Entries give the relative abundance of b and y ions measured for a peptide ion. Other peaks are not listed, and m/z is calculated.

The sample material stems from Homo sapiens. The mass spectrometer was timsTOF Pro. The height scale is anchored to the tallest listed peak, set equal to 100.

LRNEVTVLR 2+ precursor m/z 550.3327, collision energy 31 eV
270.192 8% (b2) / 288.203 43% (y2) / 387.271 36% (y3)
488.319 45% (y4) / 513.278 100% (b4) / 587.388 33% (y5)
612.346 46% (b5) / 713.394 34% (b6) / 716.430 49% (y6)
812.462 70% (b7) / 830.473 90% (y7) / 925.547 35% (b8)

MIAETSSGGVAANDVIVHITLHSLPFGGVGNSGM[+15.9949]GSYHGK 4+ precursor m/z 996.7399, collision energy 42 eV
204.134 72% (y2) / 245.132 82% (b2) / 316.169 51% (b3)
341.193 11% (y3) / 445.212 76% (b4) / 504.257 59% (y4)
527.225 25% (y10 2+) / 546.259 100% (b5) / 555.735 33% (y11 2+)
591.289 71% (y5) / 633.291 54% (b6) / 648.310 24% (y6)
662.291 33% (y14 2+) / 720.323 22% (b7) / 735.825 25% (y15 2+)
777.345 13% (b8) / 784.352 53% (y16 2+) / 852.367 10% (y8)
876.933 24% (b18 2+) / 933.435 52% (b10) / 952.939 89% (y19 2+)
1053.442 47% (y10) / 1060.005 44% (y21 2+) / 1109.070 48% (b22 2+)
1110.463 28% (y11) / 1116.547 10% (y22 2+) / 1209.128 26% (b24 2+)
1291.153 43% (y25 2+) / 1323.575 11% (y14) / 1398.200 29% (y27 2+)
1490.740 40% (y29 2+) / 1526.259 23% (y30 2+)

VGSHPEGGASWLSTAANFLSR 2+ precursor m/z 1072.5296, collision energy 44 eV
375.235 39% (y3) / 381.188 100% (b4) / 607.283 63% (b6)
707.383 60% (y6) / 721.326 74% (b8) / 879.468 19% (y8)
966.500 52% (y9) / 1079.584 81% (y10) / 1265.591 16% (b13)
1352.696 71% (y12) / 1537.776 16% (y15)

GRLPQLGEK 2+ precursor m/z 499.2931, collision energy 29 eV
276.155 32% (y2) / 327.214 100% (b3) / 333.177 36% (y3)
424.267 5% (b4) / 446.261 16% (y4) / 552.325 34% (b5)
574.320 9% (y5) / 665.409 24% (b6) / 671.372 36% (y6)
722.431 16% (b7) / 851.473 17% (b8)

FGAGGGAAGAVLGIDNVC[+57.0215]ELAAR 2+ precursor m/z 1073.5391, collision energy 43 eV
246.156 100% (y2) / 317.193 30% (y3) / 447.199 26% (b6)
518.236 34% (b7) / 589.273 27% (b8) / 646.294 44% (b9)
717.331 44% (b10) / 719.350 64% (y6) / 816.400 30% (b11)
929.484 12% (b12) / 932.462 41% (y8) / 1047.489 30% (y9)
1099.589 12% (b14) / 1217.594 13% (y11) / 1330.678 53% (y12)
1429.747 26% (y13)

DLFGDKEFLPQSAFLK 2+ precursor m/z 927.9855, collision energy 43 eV
229.118 56% (b2) / 260.197 10% (y2) / 376.187 38% (b3)
407.265 47% (y3) / 433.208 26% (b4) / 548.235 41% (b5)
565.334 36% (y5) / 676.330 9% (b6) / 693.393 30% (y6)
790.446 100% (y7) / 805.373 32% (b7) / 903.530 39% (y8)
952.441 17% (b8) / 1050.598 29% (y9) / 1065.525 51% (b9)
1179.641 18% (y10) / 1290.636 33% (b11) / 1307.736 19% (y11)
1479.784 34% (y13) / 1595.774 32% (b14)

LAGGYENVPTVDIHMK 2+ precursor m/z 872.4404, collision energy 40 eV
278.153 38% (y2) / 299.171 72% (b4) / 415.212 50% (y3)
462.235 41% (b5) / 528.296 26% (y4) / 591.277 23% (b6)
643.323 63% (y5) / 705.320 68% (b7) / 742.392 46% (y6)
804.389 81% (b8) / 843.439 15% (y7) / 901.441 20% (b9)
940.492 100% (y8) / 1002.489 8% (b10) / 1039.560 17% (y9)
1153.603 39% (y10) / 1282.646 15% (y11) / 1329.668 8% (b13)

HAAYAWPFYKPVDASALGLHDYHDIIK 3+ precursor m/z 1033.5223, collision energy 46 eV
209.103 66% (b2) / 260.197 97% (y2) / 280.140 91% (b3)
514.241 76% (b5) / 625.367 43% (y5) / 662.356 100% (y11 2+)
697.875 50% (y12 2+) / 700.320 41% (b6) / 852.912 54% (b15 2+)
944.441 32% (b8) / 996.531 47% (y18 2+) / 1040.516 43% (y8)
1107.505 43% (b9) / 1151.597 37% (y20 2+) / 1200.123 96% (y21 2+)
1210.621 56% (y10) / 1237.600 66% (b22 2+) / 1476.727 16% (b26 2+)

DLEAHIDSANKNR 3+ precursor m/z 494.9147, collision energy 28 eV
229.118 45% (b2) / 289.162 49% (y2) / 345.188 43% (y6 2+)
358.161 9% (b3) / 402.702 38% (y7 2+) / 417.257 57% (y3)
459.244 39% (y8 2+) / 527.773 55% (y9 2+) / 531.300 66% (y4)
533.744 27% (b10 2+) / 563.292 41% (y10 2+) / 566.257 36% (b5)
602.337 47% (y5) / 627.813 51% (y11 2+) / 679.341 51% (b6)
684.355 35% (y12 2+) / 689.369 62% (y6) / 794.368 34% (b7)
804.396 100% (y7) / 881.400 26% (b8) / 917.480 54% (y8)
952.437 9% (b9) / 1125.576 42% (y10)

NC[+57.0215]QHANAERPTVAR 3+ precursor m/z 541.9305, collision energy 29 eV
275.081 33% (b2) / 345.224 33% (y3) / 350.217 29% (y6 2+)
403.139 20% (b3) / 414.738 25% (y7 2+) / 446.272 42% (y4)
450.257 22% (y8 2+) / 507.278 57% (y9 2+) / 540.198 15% (b4)
542.797 100% (y10 2+) / 543.325 54% (y5) / 611.235 30% (b5)
611.326 80% (y11 2+) / 640.283 27% (b11 2+) / 675.355 92% (y12 2+)
699.426 13% (y6) / 725.336 27% (b13 2+) / 755.371 27% (y13 2+)
899.506 14% (y8)

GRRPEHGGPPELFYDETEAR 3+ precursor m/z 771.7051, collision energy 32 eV
476.246 55% (y4) / 605.289 39% (y5) / 642.334 93% (b12 2+)
854.913 100% (b15 2+) / 1034.480 62% (b18 2+)

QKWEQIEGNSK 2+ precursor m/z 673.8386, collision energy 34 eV
348.188 52% (y3) / 405.209 74% (y4) / 443.240 38% (b3)
534.252 100% (y5) / 572.283 49% (b4) / 647.336 10% (y6)
775.394 41% (y7) / 904.437 47% (y8) / 942.468 10% (b7)
1090.516 39% (y9)

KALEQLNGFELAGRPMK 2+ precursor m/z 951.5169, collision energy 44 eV
313.223 94% (b3) / 375.206 67% (y3) / 442.266 33% (b4)
531.307 69% (y4) / 570.325 31% (b5) / 588.329 71% (y5)
659.366 100% (y6) / 683.409 69% (b6) / 772.450 32% (y7)
797.452 40% (b7) / 854.473 75% (b8) / 901.492 28% (y8)
1001.541 17% (b9) / 1105.582 15% (y10) / 1219.625 14% (y11)
1332.709 58% (y12)

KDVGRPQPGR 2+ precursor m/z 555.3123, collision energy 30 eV
244.129 52% (b2) / 329.193 34% (y3) / 343.198 37% (b3)
400.219 27% (b4) / 457.252 6% (y4) / 554.305 100% (y5)
556.320 79% (b5) / 653.373 23% (b6) / 710.406 6% (y6)
767.427 15% (y7) / 781.432 33% (b7) / 935.506 40% (b9)
981.522 15% (y9)